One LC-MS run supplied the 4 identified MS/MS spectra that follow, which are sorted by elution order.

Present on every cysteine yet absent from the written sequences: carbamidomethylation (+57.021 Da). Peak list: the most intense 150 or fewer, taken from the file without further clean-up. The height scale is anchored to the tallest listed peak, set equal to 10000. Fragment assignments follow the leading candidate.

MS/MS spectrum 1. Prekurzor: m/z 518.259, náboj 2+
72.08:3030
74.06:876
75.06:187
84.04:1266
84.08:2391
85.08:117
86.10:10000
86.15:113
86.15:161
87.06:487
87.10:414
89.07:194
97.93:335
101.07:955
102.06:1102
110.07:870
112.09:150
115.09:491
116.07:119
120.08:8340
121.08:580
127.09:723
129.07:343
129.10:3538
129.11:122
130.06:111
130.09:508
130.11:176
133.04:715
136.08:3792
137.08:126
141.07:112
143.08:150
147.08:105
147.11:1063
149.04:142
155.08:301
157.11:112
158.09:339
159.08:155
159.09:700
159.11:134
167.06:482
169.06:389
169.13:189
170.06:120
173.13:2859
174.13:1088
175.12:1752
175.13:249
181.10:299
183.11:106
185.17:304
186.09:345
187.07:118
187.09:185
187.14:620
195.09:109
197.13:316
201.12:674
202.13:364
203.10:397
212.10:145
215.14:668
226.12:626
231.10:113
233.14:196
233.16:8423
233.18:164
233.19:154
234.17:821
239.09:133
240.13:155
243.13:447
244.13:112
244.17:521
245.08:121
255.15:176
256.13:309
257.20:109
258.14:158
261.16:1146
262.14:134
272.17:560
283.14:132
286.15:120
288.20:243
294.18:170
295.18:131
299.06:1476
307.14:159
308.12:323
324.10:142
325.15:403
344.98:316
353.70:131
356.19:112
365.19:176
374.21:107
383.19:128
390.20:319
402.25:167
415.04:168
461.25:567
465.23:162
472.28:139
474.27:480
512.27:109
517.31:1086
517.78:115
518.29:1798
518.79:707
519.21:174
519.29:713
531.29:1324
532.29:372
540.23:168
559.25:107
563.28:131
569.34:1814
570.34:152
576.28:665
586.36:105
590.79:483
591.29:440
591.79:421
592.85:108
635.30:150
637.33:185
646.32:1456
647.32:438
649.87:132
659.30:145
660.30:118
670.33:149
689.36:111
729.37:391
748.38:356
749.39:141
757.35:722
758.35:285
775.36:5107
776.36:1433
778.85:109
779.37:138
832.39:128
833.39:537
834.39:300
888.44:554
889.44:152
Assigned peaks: 84.04 immonium E-H2O | 86.10 immonium L/I | 87.06 immonium N | 102.06 immonium E | 112.09 immonium R-NH3 | 120.08 immonium F | 121.08 immonium F iso1 | 129.11 immonium R | 157.11 y1-H2O | 158.09 y1-NH3 | 175.12 y1 | 215.14 internal IE-CO | 233.16 a2 | 234.17 a2 iso1 | 243.13 internal IE | 245.08 internal ED | 261.16 b2 | 288.20 y2 | 390.20 b3 | 402.25 y3 | 531.29 y4 | 532.29 y4 iso1 | 646.32 y5 | 647.32 y5 iso1 | 757.35 y6-H2O | 758.35 y6-H2O iso1 | 775.36 y6 | 776.36 y6 iso1 | 888.44 y7 | 889.44 y7 iso1
Ranking:
  FIEDENIR (prob. 99%)

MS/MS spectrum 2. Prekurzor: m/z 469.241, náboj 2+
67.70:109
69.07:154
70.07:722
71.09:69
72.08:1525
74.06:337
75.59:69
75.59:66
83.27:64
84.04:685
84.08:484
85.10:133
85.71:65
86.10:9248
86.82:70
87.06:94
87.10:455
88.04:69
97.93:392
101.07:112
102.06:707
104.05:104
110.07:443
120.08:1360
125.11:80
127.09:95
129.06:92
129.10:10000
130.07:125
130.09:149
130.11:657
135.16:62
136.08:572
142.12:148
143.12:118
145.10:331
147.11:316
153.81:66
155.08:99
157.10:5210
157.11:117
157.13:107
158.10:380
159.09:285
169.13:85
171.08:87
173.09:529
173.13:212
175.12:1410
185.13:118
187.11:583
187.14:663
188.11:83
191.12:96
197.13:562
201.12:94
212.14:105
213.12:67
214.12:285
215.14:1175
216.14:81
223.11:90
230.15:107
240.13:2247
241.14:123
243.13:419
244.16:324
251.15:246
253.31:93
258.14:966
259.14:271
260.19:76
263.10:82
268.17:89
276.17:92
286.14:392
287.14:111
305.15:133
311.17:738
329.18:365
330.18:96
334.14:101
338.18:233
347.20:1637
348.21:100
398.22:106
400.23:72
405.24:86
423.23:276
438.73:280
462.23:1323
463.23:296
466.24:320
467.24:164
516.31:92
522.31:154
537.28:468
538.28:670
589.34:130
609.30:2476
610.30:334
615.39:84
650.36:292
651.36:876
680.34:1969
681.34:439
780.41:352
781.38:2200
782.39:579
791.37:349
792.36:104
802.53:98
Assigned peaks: 72.08 immonium V | 74.06 immonium T | 84.04 immonium E-H2O | 84.08 immonium K-NH3 | 102.06 immonium E | 120.08 immonium F | 129.10 a2 | 130.09 y1-NH3 | 130.11 a2 iso1 | 145.10 internal TA-CO | 147.11 y1 | 155.08 internal TA-H2O | 157.10 b2 | 158.10 b2 iso1 | 159.09 immonium W | 173.09 internal TA | 230.15 a3 | 240.13 b3-H2O | 241.14 b3-H2O iso1 | 258.14 b3 | 305.15 y4++ | 311.17 b4-H2O | 329.18 b4 | 462.23 y3 | 463.23 y3 iso1 | 609.30 y4 | 610.30 y4 iso1 | 680.34 y5 | 681.34 y5 iso1 | 781.38 y6 | 782.39 y6 iso1 | 791.37 b7
Ranking:
  VGTAFWEK (prob. 98%)

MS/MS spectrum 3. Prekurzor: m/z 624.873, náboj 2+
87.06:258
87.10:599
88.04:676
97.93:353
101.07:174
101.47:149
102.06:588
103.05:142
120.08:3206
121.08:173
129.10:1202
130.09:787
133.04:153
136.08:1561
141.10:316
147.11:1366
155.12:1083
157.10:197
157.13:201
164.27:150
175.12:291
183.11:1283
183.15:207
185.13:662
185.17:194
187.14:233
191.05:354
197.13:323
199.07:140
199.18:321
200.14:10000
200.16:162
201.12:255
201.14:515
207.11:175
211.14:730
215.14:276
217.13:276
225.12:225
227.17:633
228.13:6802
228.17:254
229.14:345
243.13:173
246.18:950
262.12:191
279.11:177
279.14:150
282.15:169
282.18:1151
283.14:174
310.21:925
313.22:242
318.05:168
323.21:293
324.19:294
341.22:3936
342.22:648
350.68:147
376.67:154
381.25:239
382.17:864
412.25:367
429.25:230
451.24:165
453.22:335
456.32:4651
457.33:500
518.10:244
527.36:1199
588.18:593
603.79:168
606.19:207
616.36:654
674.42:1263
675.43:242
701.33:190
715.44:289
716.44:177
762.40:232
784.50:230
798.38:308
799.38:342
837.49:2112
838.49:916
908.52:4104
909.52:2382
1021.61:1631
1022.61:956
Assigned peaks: 87.06 a1 | 120.08 immonium F | 121.08 immonium F iso1 | 129.10 y1-H2O | 130.09 y1-NH3 | 136.08 immonium Y | 147.11 y1 | 157.13 internal IA-CO | 183.15 internal PL-CO | 185.13 internal IA | 199.18 internal LI-CO | 200.14 a2 | 201.14 a2 iso1 | 211.14 internal PL | 227.17 internal LI | 228.13 b2 | 228.17 y2-H2O | 229.14 b2 iso1 | 246.18 y2 | 282.18 internal APL | 310.21 internal PLV | 313.22 a3 | 323.21 b3-H2O | 324.19 b3-NH3 | 341.22 b3 | 342.22 b3 iso1 | 381.25 internal APLV | 382.17 internal AYF | 412.25 b4 | 429.25 internal FAPL | 453.22 internal AYFA | 456.32 y4 | 527.36 y5 | 674.42 y6 | 675.43 y6 iso1 | 837.49 y7 | 838.49 y7 iso1 | 908.52 y8 | 909.52 y8 iso1 | 1021.61 y9 | 1022.61 y9 iso1
Ranking:
  NLIAYFAPLVK (prob. 99%)

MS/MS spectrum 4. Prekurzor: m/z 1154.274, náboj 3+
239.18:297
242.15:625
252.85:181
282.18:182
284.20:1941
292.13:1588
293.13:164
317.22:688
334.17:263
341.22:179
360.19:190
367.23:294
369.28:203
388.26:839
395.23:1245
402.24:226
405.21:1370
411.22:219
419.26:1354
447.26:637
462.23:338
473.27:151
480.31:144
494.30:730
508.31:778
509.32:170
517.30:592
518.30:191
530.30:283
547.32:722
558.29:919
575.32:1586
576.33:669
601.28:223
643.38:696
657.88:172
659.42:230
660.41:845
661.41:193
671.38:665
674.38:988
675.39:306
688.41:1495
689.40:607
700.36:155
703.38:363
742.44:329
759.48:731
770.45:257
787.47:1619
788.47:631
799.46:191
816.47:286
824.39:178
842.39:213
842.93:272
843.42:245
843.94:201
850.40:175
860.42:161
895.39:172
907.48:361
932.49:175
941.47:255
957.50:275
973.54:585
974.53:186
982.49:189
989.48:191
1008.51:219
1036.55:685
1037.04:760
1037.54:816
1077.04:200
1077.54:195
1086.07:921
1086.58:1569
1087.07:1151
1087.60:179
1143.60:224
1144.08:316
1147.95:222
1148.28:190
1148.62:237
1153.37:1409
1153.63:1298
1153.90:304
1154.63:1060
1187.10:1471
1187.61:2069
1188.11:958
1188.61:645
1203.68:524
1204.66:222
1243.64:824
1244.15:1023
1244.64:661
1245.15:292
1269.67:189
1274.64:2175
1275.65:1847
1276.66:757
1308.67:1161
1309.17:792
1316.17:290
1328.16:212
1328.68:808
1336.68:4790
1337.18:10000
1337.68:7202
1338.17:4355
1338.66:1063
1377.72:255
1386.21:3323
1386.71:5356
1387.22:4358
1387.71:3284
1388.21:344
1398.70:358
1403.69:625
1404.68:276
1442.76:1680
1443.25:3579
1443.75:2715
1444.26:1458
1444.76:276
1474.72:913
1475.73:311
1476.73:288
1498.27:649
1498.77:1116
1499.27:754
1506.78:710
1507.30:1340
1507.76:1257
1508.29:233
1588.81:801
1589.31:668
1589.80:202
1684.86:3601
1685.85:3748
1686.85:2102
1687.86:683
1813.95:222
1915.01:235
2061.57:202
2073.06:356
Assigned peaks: 284.20 b3 | 317.22 y3 | 388.26 y4 | 419.26 a4 | 447.26 b4 | 517.30 y5 | 518.30 y5 iso1 | 674.38 b6 | 675.39 b6 iso1 | 703.38 y6 | 816.47 y7 | 1274.64 b12 | 1275.65 b12 iso1 | 1276.66 b12 iso2 | 1316.17 y24++ | 1403.69 y12 | 1474.72 y13 | 1475.73 y13 iso1 | 1476.73 y13 iso2 | 1507.76 y28++
Ranking:
  LGLYNLVGEISDVGTTKP(ox)IAEPTEMLWEAGIK (prob. 85%)

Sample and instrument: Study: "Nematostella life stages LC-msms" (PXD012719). Sampled organism(s): Nematostella vectensis. The proteins underwent trypsin digestion. Spectra from Q Exactive, fragmentation method HCD.